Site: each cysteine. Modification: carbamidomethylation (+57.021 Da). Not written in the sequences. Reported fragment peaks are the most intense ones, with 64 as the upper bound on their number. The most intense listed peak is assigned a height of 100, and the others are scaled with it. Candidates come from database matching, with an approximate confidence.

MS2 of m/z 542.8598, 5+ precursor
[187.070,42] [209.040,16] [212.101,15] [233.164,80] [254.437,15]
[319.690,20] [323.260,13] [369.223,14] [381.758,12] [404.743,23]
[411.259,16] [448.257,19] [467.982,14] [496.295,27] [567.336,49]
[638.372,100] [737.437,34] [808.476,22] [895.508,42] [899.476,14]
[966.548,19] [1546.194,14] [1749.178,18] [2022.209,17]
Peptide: GEFIDSPHTHGTGCTFASAVAAHLAR (0.90)
Precursor mass error: -3.4 ppm
Matched intensity: 63%
Protein's organism: Nitrospira moscoviensis
Precursor neutral mass: 2709.263 Da
What each peak is:
b2: 187.07
y6^2: 319.69
y7^2: 369.22
y8^2: 404.74
y9^2: 448.26
y4: 496.30
y5: 567.34
y6: 638.37
y7: 737.44
y8: 808.48
y9: 895.51
y10: 966.55

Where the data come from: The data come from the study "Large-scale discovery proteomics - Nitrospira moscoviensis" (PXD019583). The sample under study is from Nitrospira moscoviensis. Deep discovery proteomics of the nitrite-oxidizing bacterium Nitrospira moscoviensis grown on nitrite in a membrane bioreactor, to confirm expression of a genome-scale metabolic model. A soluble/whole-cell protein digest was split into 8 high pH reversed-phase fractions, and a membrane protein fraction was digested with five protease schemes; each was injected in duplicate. Sample details: run type: fraction series; strain: M-1; genome: NZ_CP011801.1; material: cells; medium: NOB mineral salts medium with nitrite; setting: membrane bioreactor, steady state; extract: soluble protein fraction, high pH reversed-phase fractionated; fraction: high pH fraction 7. Proteolytic enzyme: trypsin. Spectra from Q Exactive.